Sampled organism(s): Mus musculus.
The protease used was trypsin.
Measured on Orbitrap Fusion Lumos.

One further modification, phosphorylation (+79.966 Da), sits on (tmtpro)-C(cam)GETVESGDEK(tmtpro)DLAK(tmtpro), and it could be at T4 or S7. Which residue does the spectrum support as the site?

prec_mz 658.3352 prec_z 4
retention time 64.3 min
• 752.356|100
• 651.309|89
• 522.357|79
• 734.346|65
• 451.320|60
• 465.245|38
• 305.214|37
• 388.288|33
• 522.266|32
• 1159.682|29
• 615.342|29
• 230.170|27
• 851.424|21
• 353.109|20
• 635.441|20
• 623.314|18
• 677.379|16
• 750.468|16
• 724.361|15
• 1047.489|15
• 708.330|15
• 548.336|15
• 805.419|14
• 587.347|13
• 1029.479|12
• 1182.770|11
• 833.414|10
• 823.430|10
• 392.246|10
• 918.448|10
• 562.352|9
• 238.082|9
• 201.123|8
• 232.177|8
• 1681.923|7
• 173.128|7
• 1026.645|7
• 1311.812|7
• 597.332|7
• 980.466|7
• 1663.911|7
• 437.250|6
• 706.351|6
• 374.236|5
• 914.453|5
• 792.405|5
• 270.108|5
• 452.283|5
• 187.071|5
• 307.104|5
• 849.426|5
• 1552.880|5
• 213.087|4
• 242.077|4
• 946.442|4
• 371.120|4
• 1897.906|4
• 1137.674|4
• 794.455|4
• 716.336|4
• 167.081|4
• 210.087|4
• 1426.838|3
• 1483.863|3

It sits on S7: (tmtpro)-C(cam)GETVES(ph)GDEK(tmtpro)DLAK(tmtpro). Localization to S7 is in line with b4 at 752.356, b5 at 851.424 and b6 at 980.466; localization to T4 is not.

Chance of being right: 99%
Assigned peaks: 173.128 = internal TV-CO, 187.071 = internal GE, 201.123 = internal TV, 305.214 = intact tag, 437.250 = a1, 451.320 = y1, 465.245 = b1, 522.266 = b2, 522.357 = y2, 548.336 = internal K(tmtpro)D, 562.352 = internal EK(tmtpro), 623.314 = a3, 635.441 = y3, 651.309 = b3, 677.379 = internal DEK(tmtpro), 724.361 = a4, 734.346 = b4-H2O, 750.468 = y4, 752.356 = b4, 792.405 = internal DEK(tmtpro)D, 823.430 = a5, 833.414 = b5-H2O, 851.424 = b5, 980.466 = b6, 1182.770 = y5, 1311.812 = y6, 1426.838 = y7, 1483.863 = y8, 1552.880 = y9-H3PO4, 1681.923 = y10-H3PO4, 1897.906 = b12-H3PO4